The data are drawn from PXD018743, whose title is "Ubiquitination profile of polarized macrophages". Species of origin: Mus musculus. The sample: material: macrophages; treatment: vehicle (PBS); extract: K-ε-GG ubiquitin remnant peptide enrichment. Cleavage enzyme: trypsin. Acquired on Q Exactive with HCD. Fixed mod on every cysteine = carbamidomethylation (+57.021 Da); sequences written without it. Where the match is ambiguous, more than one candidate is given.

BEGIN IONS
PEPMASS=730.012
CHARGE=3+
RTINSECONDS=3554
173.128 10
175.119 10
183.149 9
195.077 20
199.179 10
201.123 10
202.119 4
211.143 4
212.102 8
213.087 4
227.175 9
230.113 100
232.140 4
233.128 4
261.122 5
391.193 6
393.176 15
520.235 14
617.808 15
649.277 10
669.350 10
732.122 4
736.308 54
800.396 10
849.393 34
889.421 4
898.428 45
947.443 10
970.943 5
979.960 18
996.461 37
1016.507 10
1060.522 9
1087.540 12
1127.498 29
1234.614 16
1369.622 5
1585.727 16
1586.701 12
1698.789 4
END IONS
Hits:
- TQYPLSEK[GG]MFLSEESER (near certain)
Chemical formula: C94H146N24O34S
Monoisotopic mass: 2187.0154 Da
Intensity explained: 73%
Bonds covered: 11 of 16
Protein's organism: Mus musculus
Explained peaks: 173.128 internal-LS-CO, 175.119 y1, 183.149 internal-PL-CO, 201.123 internal-LS, 202.119 a2, 211.143 internal-PL, 212.102 b2-H2O, 213.087 b2-NH3, 230.113 b2, 233.128 internal-YP-CO, 261.122 internal-YP, 391.193 y3, 393.176 b3, 520.235 y4, 649.277 y5, 736.308 y6, 800.396 internal-PLSEK[GG]M, 849.393 y7, 889.421 y14-H2O++, 898.428 y14++, 979.960 y15++, 996.461 y8, 1127.498 y9, 1698.789 y13